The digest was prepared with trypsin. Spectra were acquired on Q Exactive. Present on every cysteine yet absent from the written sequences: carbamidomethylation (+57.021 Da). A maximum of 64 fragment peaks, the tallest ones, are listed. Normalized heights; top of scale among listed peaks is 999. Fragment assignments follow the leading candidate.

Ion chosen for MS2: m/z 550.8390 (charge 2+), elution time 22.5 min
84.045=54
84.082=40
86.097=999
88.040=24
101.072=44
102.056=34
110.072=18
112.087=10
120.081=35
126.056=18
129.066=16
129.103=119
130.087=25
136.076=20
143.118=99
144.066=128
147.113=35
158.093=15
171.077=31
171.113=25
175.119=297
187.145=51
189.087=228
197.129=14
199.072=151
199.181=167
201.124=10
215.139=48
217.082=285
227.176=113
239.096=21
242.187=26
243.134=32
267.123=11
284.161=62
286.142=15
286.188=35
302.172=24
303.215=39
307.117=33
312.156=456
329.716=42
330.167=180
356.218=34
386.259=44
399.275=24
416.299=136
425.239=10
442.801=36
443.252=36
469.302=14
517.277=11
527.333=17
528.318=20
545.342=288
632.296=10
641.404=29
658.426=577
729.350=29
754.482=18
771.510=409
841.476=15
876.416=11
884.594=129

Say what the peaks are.
y1 at 175.12 | y5 at 658.43 | y5^2+ at 329.72 | y6 at 771.51 | y6^2+ at 386.26 | b2 at 201.12 | b3 at 330.17 | b4 at 443.25 | y1-NH3 at 158.09 | y5-NH3 at 641.40 | y6-NH3 at 754.48 | b3-H2O at 312.16 | b4-H2O at 425.24 | a3 at 302.17 | int SE-CO at 189.09 | int SE-H2O at 199.07 | int LI-CO at 199.18 | int EL-CO at 215.14 | int SE at 217.08 | int LI at 227.18 | int KL at 242.19 | int EL at 243.13 | immonium E-H2O at 84.05 | immonium K-NH3 at 84.08 | immonium L/I at 86.10 | immonium E at 102.06 | immonium R-NH3 at 112.09

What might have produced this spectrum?
LSELEKLIR, probability 0.85

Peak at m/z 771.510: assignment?
The signal at m/z 771.510 is annotated y6: the last 6 residues (LEKLIR), charge 1+.